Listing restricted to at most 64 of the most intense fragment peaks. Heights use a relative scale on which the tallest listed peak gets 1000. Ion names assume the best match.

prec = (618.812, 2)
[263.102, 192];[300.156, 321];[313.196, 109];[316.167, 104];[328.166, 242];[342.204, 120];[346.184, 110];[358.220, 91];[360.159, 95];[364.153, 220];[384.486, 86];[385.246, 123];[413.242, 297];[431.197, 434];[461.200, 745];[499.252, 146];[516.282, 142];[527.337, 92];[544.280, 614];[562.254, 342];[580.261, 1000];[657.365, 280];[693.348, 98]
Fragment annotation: 580.26 y5 | 693.35 y6 +I | 316.17 b3 +MLA | 431.20 b4 +D | 544.28 b5 +L | 657.37 b6 +I | 364.15 y3-H2O | 562.25 y5-H2O | 516.28 a5 | 263.10 int. FD | 300.16 int. LAD | 342.20 int. DLI | 413.24 int. LADL | 461.20 int. PTFD
ID: MLADLIPTFDT
Reliability: 85%
Competing matches: -
Molecular formula: C56H89N11O18S
Calculated mass: 1235.6108 Da
Protein match: NADH-quinone oxidoreductase subunit D (nuoD, Q1D8S7)
Organism: Myxococcus xanthus
Precursor neutral mass: 1235.609 Da

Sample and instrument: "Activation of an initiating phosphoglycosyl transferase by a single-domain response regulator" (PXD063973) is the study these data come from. Biological source: Myxococcus xanthus DK 1622. Sample details: strain: DK1622 background; material: cells. Peptides were produced with trypsin as the protease. Setup: Orbitrap Exploris 480, HCD.